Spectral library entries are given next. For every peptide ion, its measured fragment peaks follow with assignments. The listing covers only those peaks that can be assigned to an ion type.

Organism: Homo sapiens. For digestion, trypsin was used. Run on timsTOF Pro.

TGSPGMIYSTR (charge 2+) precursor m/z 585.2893
- 346.1710/7 (y3-NH3)
- 363.1985/13 (y3)
- 399.2051/9 (PGMI internal)
- 462.7348/97 (y8++)
- 497.2433/10 (y9-H2O++)
- 506.2495/10 (y9++)
- 526.2621/71 (y4)
- 531.2251/5 (b6)
- 639.3463/77 (y5)
- 644.3080/4 (b7)
- 752.3795/5 (y6-H2O)
- 770.3846/55 (y6)
- 827.4069/100 (y7)
- 924.4567/100 (y8)
- 1011.4945/4 (y9)
- 1012.4966/5 (y9 isotope)
Est. probability: 99%

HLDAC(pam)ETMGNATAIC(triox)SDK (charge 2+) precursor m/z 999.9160
- 262.1404/7 (y2)
- 349.1728/21 (y3)
- 500.1667/100 (y4)
- 611.2614/10 (b5)
- 613.2502/29 (y5)
- 684.2859/38 (y6)
- 740.2928/9 (b6)
- 767.3228/5 (y7-H2O)
- 785.3352/42 (y7)
- 823.3382/3 (b7-H2O)
- 841.3500/14 (b7)
- 856.3746/17 (y8)
- 972.3950/22 (b8)
- 990.9121/5 (precursor-H2O++)
- 991.4116/19 (precursor-NH3++)
- 1011.4113/3 (b9-H2O)
- 1027.4360/18 (y10)
- 1029.4203/5 (b9)
- 1143.4684/4 (b10)
- 1158.4857/4 (y11)
- 1214.4879/20 (b11)
- 1315.5380/8 (b12)
- 1386.5938/6 (b13)
- 1482.6219/3 (b14-NH3)
- 1499.6595/16 (b14)
Est. probability: 90%

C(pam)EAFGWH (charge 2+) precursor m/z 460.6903
- 276.1017/36 (a2)
- 304.0979/23 (b2)
- 342.1577/37 (y2)
- 399.1801/30 (y3)
- 546.2481/65 (y4)
- 617.2830/100 (y5)
- 728.3217/22 (y6-H2O)
- 746.3268/34 (y6)
Est. probability: 99%

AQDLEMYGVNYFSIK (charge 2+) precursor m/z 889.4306
- 298.1049/14 (b3-NH3)
- 315.1306/67 (b3)
- 347.2338/14 (y3)
- 358.1620/16 (DLE internal)
- 428.2146/35 (b4)
- 489.2024/18 (DLEM internal)
- 494.2989/27 (y4)
- 529.2628/15 (a5)
- 539.2454/12 (b5-H2O)
- 557.2573/46 (b5)
- 688.2946/25 (b6)
- 771.4047/57 (y6)
- 851.3592/16 (b7)
- 870.4813/13 (y7)
- 880.9123/24 (precursor-NH3++)
- 927.4937/100 (y8)
- 1090.5553/77 (y9)
- 1221.5961/38 (y10)
- 1350.6429/29 (y11)
- 1578.7476/15 (y13)
Est. probability: 99%